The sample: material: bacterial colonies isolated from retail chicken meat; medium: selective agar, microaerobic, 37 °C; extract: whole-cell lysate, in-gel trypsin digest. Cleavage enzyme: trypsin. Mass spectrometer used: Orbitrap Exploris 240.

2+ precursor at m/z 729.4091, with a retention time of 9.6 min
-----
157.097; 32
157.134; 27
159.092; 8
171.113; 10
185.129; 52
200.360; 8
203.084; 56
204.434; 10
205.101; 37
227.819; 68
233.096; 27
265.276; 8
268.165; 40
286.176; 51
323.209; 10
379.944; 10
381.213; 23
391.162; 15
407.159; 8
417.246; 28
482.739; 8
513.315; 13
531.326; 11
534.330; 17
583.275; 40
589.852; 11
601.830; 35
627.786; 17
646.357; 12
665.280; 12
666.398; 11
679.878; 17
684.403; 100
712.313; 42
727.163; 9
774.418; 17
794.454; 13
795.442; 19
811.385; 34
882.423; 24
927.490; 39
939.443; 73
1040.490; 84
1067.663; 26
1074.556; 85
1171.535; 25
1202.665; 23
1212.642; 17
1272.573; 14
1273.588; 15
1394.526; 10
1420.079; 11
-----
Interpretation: VGVKFDQPGLGNVK, probability 99%
Theoretical neutral mass: 1456.8038 Da; Bonds covered: 9 of 13; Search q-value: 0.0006; Measured neutral mass: 1456.804 Da
Fragment ions: b(2) = 157.097, int. PGL = 268.165, int. FDQ = 391.162, y(4) = 417.246, b(5)-H2O = 513.315, b(5) = 531.326, y(11)^2+ = 601.830, b(6) = 646.357, y(13)^2+ = 679.878, y(7) = 684.403, b(7) = 774.418, y(8)-NH3 = 795.442, y(9) = 927.490, y(10) = 1074.556, y(11) = 1202.665, b(12) = 1212.642